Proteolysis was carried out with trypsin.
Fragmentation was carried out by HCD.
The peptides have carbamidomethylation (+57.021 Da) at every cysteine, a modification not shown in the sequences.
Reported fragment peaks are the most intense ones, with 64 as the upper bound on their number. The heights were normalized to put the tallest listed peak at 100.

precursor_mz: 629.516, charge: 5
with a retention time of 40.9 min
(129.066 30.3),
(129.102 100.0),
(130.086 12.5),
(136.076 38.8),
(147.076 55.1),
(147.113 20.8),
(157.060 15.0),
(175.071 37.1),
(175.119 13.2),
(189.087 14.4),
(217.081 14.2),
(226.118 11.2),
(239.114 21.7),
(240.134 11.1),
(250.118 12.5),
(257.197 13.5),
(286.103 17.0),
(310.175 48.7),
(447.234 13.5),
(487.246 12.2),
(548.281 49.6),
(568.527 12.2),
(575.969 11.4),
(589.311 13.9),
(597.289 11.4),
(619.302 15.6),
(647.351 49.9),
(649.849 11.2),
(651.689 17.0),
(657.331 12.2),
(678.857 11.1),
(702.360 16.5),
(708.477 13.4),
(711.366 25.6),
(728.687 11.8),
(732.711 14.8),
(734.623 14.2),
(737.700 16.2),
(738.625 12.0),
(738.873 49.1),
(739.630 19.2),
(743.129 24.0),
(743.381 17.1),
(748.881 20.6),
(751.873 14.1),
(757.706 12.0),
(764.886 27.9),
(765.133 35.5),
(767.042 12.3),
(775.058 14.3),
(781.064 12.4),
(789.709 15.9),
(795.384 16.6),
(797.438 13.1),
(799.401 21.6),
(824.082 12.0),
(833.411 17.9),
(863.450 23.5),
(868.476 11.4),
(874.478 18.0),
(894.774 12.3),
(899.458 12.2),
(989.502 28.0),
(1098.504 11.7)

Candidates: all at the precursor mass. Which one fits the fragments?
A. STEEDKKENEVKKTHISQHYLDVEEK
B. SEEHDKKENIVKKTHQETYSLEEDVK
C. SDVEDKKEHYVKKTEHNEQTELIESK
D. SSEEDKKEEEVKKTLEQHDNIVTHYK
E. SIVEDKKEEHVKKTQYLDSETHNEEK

SSEEDKKEEEVKKTLEQHDNIVTHYK, labeled D. Totals of matched b and y ions: 3 for A, 3 for B, 2 for C, 14 for D and 1 for E.

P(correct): 99%
What each peak is: {"y1-H2O": 129.102, "y1-NH3": 130.086, "imm(Y)": 136.076, "a2": 147.076, "y1": 147.113, "b2-H2O": 157.060, "b2": 175.071, "internal SE-CO": 189.087, "internal SE": 217.081, "internal TH": 239.114, "internal KK": 257.197, "b3-H2O": 286.103, "y2": 310.175, "y3": 447.234, "y4": 548.281, "y14+++": 575.969, "y10-NH3++": 619.302, "y5": 647.351, "y16+++": 651.689, "y12++": 748.881, "b20+++": 795.384, "y13++": 799.401, "y14++": 863.450, "y7": 874.478, "y8": 989.502}